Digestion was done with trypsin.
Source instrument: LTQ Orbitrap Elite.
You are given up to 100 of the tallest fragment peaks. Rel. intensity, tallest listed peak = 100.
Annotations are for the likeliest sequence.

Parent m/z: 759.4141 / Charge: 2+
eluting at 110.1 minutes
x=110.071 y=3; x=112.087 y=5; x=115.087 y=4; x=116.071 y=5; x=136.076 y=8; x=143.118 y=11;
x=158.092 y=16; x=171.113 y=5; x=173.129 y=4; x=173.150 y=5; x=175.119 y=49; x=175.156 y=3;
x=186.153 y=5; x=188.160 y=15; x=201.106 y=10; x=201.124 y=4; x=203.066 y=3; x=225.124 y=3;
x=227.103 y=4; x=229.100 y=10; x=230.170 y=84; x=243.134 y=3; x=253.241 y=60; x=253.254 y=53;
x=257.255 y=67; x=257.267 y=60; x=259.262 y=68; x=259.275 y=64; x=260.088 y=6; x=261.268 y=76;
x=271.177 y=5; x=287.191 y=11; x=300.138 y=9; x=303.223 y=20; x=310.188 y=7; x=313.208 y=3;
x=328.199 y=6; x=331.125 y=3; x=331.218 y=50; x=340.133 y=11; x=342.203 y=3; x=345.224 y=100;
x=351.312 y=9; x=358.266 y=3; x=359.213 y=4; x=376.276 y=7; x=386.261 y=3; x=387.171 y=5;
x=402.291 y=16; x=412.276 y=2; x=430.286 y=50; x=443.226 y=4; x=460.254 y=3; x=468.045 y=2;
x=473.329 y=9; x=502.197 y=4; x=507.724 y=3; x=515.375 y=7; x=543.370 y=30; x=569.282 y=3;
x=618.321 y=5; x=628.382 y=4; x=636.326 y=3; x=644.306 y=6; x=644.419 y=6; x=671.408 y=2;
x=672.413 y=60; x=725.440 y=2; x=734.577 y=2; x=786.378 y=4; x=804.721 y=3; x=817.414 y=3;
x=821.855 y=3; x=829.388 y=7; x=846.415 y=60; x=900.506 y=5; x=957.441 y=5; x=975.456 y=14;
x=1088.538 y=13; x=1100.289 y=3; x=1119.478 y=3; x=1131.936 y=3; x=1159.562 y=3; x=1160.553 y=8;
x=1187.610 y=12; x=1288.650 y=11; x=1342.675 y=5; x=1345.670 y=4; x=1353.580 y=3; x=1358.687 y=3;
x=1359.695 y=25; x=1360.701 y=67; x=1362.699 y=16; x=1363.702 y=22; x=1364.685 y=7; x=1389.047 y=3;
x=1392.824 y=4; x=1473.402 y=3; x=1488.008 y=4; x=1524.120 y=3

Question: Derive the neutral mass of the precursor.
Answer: 1516.814 Da [(m/z − 1.00728) × 2].

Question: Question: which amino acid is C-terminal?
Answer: R, that is, arginine.

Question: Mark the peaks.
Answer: 112.087 (Imm-R-NH3), 158.092 (y1-NH3+), 175.119 (y1+), 230.170 (whole tag), 260.088 (SDG internal), 271.177 (y2-NH3+), 300.138 (PMA internal), 303.223 (a1+), 328.199 (y3-NH3+), 331.125 (ASDG internal), 331.218 (b1+), 342.203 (VIE internal), 345.224 (y3+), 387.171 (PMAS internal), 402.291 (a2+), 412.276 (b2-H2O+), 430.286 (b2+), 443.226 (y4-NH3+), 460.254 (y4+), 502.197 (PMASD internal), 515.375 (a3+), 543.370 (b3+), 618.321 (y6+), 644.419 (a4+), 672.413 (b4+), 829.388 (y8-NH3+), 846.415 (y8+), 900.506 (b6+), 957.441 (y9-H2O+), 975.456 (y9+), 1088.538 (y10+), 1187.610 (y11+)

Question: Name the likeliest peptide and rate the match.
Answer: [TMT6plex]-TVIEPMASDGLR (prob. 0.99)

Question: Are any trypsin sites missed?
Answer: No.

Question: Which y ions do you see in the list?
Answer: y1, y3, y4, y6, y8, y9, y10 and y11.